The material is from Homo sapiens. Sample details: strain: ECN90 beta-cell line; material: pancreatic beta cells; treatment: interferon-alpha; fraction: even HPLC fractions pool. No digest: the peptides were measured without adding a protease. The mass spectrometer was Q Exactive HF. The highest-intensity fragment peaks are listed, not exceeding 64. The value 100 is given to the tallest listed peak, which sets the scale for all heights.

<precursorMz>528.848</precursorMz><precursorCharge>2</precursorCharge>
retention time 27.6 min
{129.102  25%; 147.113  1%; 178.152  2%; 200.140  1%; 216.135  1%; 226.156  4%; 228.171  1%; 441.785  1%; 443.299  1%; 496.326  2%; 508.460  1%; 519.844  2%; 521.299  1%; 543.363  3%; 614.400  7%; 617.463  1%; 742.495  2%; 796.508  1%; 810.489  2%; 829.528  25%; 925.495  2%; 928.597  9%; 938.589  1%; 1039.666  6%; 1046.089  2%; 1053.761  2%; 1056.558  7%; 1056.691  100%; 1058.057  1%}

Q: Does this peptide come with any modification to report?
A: No modifications to list.

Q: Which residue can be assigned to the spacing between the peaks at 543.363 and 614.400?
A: Observed difference: 71.037. Matching residue: alanine (A). Residue mass: 71.037.

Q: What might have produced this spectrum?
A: KVSKAAILAR 0.99

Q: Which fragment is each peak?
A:
543.363: y5
614.400: y6
742.495: y7
829.528: y8
928.597: y9
228.171: b2
443.299: b4
496.326: b5-H2O
519.844: prec-H2O 2+
1056.691: prec

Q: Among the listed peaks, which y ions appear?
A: y5, y6, y7, y8 and y9.

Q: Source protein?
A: Stearoyl-CoA desaturase (SCD, O00767), residues 338 to 347.

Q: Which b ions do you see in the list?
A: b2 and b4.

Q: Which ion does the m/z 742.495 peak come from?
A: The identity of the m/z 742.495 peak is y7: the last 7 residues (KAAILAR), charge 1+.